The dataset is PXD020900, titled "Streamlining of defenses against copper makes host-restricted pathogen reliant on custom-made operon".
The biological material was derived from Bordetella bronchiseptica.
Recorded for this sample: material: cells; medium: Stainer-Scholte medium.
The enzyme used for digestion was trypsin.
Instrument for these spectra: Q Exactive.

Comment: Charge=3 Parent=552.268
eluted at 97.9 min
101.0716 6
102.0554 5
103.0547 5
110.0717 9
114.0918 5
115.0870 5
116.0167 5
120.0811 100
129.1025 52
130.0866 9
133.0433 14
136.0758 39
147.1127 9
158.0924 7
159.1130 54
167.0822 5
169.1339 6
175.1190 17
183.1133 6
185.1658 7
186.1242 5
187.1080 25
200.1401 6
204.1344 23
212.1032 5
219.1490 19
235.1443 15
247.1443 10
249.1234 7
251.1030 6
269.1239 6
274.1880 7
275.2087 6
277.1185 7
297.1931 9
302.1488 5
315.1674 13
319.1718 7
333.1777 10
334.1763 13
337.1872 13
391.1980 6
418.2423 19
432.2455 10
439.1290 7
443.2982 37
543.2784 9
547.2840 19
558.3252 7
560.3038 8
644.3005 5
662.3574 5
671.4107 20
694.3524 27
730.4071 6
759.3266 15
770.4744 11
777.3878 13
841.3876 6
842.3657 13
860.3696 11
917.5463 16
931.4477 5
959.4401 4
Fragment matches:
m/z 101.0716: Imm-Q
m/z 102.0554: Imm-E
m/z 120.0811: Imm-F
m/z 129.1025: y_1-H2O
m/z 130.0866: y_1-NH3
m/z 133.0433: Imm-C(cam)
m/z 136.0758: Imm-Y
m/z 147.1127: y_1
m/z 186.1242: y_2-H2O
m/z 187.1080: y_2-NH3
m/z 204.1344: y_2
m/z 269.1239: b_4-NH3++
m/z 315.1674: y_3-H2O
m/z 333.1777: y_3
m/z 391.1980: b_3
m/z 432.2455: y_4
m/z 439.1290: int. DYC(cam)
m/z 543.2784: y_5-NH3
m/z 560.3038: y_5
m/z 730.4071: y_7
Interpretation: FKDYC(cam)PNGLQVEGK
Posterior probability: 99%
Close rivals: -
Molecular formula: C73H111N19O23S | Bond coverage: 7 of 13 | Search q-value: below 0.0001 | Source protein: Dinuclear metal center protein, YbgI family (L490_4691, A0ABR4RNV6) | Residues: 22-35 | Taxon: Bordetella bronchiseptica | Observed mass: 1653.782 Da | Order not fixed by the main ion series: F1-D3, Y4-N7, G8-L9
Likely co-fragmented peptide: VRDTGDDTVFEVSGR, 3+, precursor 551.60. Ions: y_1 175.1190, y_3 319.1718, y_4 418.2423, y_5 547.2840, b_6 644.3005, y_6 694.3524, b_7 759.3266, b_8 860.3696, b_9 959.4401